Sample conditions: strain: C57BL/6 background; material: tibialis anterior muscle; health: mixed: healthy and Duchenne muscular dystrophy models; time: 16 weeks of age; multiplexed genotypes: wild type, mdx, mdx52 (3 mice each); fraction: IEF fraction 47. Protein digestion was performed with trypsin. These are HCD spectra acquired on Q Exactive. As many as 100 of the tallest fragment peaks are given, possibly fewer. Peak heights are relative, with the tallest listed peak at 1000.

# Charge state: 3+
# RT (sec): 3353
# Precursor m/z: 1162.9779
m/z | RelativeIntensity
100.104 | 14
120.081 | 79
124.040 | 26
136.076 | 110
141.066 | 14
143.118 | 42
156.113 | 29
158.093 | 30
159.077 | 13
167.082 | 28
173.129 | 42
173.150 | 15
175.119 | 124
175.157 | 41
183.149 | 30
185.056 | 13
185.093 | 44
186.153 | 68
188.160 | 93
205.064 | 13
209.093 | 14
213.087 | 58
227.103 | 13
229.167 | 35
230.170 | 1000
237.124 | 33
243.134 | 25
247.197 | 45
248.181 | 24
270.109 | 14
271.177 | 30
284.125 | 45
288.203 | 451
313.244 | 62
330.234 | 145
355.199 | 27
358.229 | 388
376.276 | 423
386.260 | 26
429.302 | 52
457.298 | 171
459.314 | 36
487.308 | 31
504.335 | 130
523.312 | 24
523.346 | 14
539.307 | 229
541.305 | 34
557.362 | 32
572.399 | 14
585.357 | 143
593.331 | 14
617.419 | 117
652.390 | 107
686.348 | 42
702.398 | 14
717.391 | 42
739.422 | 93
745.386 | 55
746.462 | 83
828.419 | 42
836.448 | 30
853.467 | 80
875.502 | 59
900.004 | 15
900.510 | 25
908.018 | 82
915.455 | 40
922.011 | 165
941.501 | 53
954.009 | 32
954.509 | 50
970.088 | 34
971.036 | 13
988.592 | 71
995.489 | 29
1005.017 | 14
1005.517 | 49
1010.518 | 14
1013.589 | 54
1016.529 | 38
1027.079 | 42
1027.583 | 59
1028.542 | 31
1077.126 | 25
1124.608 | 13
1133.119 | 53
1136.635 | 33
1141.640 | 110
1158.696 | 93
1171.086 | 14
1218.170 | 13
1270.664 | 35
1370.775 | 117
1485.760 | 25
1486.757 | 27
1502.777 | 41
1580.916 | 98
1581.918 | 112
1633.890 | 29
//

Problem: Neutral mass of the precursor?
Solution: From (m/z − 1.00728) × 3 we get 3485.912 Da.

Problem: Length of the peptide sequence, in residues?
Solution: Residue count: 24.

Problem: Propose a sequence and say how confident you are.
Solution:
* (tmt)-QVQC(cam)M(ox)SLLESQK(tmt)PLPDAVLEELQK(tmt): 99%

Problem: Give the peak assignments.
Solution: intact tag = 230.17; PDA internal = 284.13; a1 = 330.23; b1 = 358.23; y1 = 376.28; a2 = 429.30; b2 = 457.30; y2-NH3 = 487.31; y2 = 504.34; a3 = 557.36; b3 = 585.36; PLPDAV internal = 593.33; y3 = 617.42; ESQK(tmt) internal = 702.40; a4 = 717.39; b4 = 745.39; y4 = 746.46; b5-CH4SO = 828.42; y5 = 875.50; b6-CH4SO = 915.46; b12++ = 954.01; b12++ M+1 = 954.51; y6 = 988.59; b7-CH4SO = 1028.54; y15++ = 1077.13; prec-CH4SO+++ = 1141.64; y8 = 1158.70; b9-CH4SO = 1270.66; y10 = 1370.78; b11-CH4SO = 1485.76; b11-CH4SO M+1 = 1486.76; y12 = 1580.92; y12 M+1 = 1581.92

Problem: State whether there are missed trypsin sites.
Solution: Missed cleavages: none.

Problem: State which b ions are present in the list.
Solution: b1, b2, b3, b4 and b12.